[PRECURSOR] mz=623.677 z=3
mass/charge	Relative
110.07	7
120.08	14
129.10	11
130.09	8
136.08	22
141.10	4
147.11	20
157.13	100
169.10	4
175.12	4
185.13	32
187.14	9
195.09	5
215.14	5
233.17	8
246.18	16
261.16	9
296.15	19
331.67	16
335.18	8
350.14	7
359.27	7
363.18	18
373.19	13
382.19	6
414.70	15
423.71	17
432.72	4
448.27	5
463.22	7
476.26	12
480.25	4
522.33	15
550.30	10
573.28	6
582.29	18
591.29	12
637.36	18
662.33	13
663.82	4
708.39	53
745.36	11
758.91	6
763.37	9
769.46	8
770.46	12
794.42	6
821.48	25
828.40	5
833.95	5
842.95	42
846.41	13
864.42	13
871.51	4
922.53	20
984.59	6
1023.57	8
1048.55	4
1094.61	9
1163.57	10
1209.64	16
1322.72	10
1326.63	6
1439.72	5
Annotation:
* 147.11 = y1 +K
* 246.18 = y2 +V
* 359.27 = y3 +L
* 522.33 = y4 +Y
* 637.36 = y5 +D
* 708.39 = y6 +A
* 821.48 = y7 +L
* 922.53 = y8 +T
* 1023.57 = y9 +T
* 1094.61 = y10 +A
* 1209.64 = y11 +D
* 1322.72 = y12 +L
* 758.91 = y14++ +GH
* 794.42 = y15++ +A
* 842.95 = y16++ +P
* 185.13 = b2 +AL
* 1048.55 = b11
* 129.10 = y1-H2O
* 130.09 = y1-NH3
* 833.95 = y16-H2O++
* 157.13 = a2
* 141.10 = internal PA-CO
* 169.10 = internal PA
* 187.14 = internal TL-CO
* 195.09 = internal GH
* 215.14 = internal TL
* 350.14 = internal ADY
* 363.18 = internal PAGH
* 463.22 = internal LADY
* 476.26 = internal PAGHL
* 591.29 = internal PAGHLD
* 110.07 = imm(H)
* 136.08 = imm(Y)
ID: ALPAGHLDATTLADYLVK (confidence 99%)
Modifications: none; Formula: C85H137N21O26; Calculated monoisotopic mass: 1868.0044 Da; Matched intensity: 65%; Neutral mass: 1868.009 Da; Residues whose order the peaks leave open: A1-L2, G5-H6

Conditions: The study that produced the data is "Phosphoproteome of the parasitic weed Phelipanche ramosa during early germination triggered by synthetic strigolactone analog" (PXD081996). The sample: organism: Phelipanche ramosa; material: seeds. Protease: trypsin. Note that the data were acquired on Orbitrap Exploris 240 with HCD fragmentation.